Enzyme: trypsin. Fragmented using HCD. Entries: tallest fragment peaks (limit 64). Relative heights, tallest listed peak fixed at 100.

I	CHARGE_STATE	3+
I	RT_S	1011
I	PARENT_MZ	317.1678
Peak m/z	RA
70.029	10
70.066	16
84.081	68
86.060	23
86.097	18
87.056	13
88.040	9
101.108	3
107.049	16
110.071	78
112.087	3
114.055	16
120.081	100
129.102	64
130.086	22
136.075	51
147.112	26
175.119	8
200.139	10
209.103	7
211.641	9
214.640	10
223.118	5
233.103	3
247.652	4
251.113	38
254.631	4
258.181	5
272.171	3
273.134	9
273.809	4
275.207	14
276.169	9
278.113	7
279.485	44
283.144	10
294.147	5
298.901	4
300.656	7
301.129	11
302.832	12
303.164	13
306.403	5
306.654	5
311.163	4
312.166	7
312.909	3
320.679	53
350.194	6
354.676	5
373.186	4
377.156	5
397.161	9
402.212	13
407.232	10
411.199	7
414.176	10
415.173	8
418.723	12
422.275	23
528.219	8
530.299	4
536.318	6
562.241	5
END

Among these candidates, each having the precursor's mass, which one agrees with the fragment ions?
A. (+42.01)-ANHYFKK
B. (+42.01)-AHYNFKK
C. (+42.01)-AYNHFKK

B
The b and y ions that match come to 7 for A, 11 for B and 7 for C.

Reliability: very strong, 99%
Fragment matches: 147.112 -> y1 | 275.207 -> y2 | 422.275 -> y3 | 211.641 -> y3++ | 536.318 -> y4 | 350.194 -> y5++ | 418.723 -> y6++ | 279.485 -> y6+++ | 114.055 -> b1 | 251.113 -> b2 | 414.176 -> b3 | 528.219 -> b4 | 129.102 -> y1-H2O | 130.086 -> y1-NH3 | 258.181 -> y2-NH3 | 233.103 -> b2-H2O | 86.060 -> a1 | 223.118 -> a2 | 311.163 -> precursor-H2O+++ | 273.134 -> int. HY-CO | 276.169 -> int. FK | 278.113 -> int. YN | 301.129 -> int. HY | 415.173 -> int. HYN | 562.241 -> int. HYNF | 84.081 -> imm(K-NH3) | 87.056 -> imm(N) | 101.108 -> imm(K) | 110.071 -> imm(H) | 120.081 -> imm(F) | 136.075 -> imm(Y)